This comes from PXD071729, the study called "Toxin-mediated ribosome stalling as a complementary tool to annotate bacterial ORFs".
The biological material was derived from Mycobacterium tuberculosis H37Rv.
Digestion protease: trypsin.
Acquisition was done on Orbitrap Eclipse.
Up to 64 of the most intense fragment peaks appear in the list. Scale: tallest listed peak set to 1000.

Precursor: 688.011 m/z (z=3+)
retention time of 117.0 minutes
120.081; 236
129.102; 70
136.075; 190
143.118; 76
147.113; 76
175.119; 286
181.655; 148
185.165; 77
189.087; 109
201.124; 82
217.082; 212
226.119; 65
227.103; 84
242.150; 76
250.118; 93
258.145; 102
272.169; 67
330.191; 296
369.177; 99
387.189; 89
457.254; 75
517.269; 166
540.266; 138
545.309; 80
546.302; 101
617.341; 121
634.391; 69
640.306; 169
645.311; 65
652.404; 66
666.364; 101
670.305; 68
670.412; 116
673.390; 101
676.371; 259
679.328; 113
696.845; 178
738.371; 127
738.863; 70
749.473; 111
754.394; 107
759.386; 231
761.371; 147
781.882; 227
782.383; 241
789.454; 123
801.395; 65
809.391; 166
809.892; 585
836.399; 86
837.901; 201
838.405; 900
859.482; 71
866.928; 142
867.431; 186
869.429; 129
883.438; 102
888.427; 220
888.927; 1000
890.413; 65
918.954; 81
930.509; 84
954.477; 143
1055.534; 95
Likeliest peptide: SEIGLSVSSFTAEHAAATQR (prob. 0.99)
Mods: none
Chemical formula: C87H140N26O32
Calculated mass: 2061.0127 Da
Explained intensity: 28%
Backbone bonds with an ion: 13 of 19
Source protein: Ribonuclease VapC36 (vapC36, P9WF65)
Position in protein: 63-82
Precursor neutral mass: 2061.011 Da
Residues the ladder does not order: S1-E2, V7-S8, S9-F10, A16-Q19
Assignments:
m/z 120.081: imm F
m/z 175.119: y1
m/z 189.087: a2
m/z 217.082: b2
m/z 258.145: int(GLS)
m/z 369.177: b4-H2O
m/z 387.189: b4
m/z 457.254: y4-H2O
m/z 546.302: y5
m/z 617.341: y6
m/z 645.311: y12++
m/z 738.371: y14++
m/z 754.394: y7
m/z 781.882: y15++
m/z 782.383: y15++ isotope
m/z 866.928: y17++
m/z 867.431: y17++ isotope
m/z 883.438: y8
m/z 954.477: y9
m/z 1055.534: y10